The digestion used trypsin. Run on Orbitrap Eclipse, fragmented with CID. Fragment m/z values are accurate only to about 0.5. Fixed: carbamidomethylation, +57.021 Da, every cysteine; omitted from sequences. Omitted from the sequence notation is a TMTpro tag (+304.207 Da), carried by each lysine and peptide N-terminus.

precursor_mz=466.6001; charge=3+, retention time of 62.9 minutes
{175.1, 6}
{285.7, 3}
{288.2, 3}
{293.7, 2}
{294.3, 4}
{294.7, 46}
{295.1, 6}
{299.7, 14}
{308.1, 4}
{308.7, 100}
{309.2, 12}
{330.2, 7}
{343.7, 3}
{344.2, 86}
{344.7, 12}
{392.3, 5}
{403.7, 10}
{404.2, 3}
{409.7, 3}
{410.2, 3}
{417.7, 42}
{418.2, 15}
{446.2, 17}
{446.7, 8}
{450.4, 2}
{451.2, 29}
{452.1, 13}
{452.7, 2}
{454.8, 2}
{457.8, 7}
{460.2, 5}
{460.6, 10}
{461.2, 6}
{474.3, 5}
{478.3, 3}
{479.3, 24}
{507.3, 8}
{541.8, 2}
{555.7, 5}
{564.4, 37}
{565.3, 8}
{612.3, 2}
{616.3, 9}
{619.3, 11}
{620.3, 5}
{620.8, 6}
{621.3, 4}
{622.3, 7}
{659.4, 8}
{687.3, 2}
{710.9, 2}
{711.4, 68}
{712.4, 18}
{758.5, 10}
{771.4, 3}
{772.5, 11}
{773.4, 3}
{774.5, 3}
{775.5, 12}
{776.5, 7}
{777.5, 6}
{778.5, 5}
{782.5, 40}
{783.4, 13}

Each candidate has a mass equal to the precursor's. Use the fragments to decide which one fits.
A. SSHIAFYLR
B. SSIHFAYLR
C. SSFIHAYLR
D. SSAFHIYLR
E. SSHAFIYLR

E: SSHAFIYLR. b and y ions matched in the spectrum: 13 for A, 10 for B, 12 for C, 11 for D and 17 for E.

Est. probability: 99%
Fragment ions: {"175.1": "y1", "288.2": "y2", "308.7": "b3^2", "344.2": "b4^2", "392.3": "b1", "417.7": "b5^2", "451.2": "y3", "474.3": "b6^2", "479.3": "b2", "555.7": "b7^2", "564.4": "y4", "565.3": "y4 isotope", "612.3": "b8^2", "616.3": "b3", "687.3": "b4", "711.4": "y5", "712.4": "y5 isotope", "782.5": "y6", "783.4": "y6 isotope"}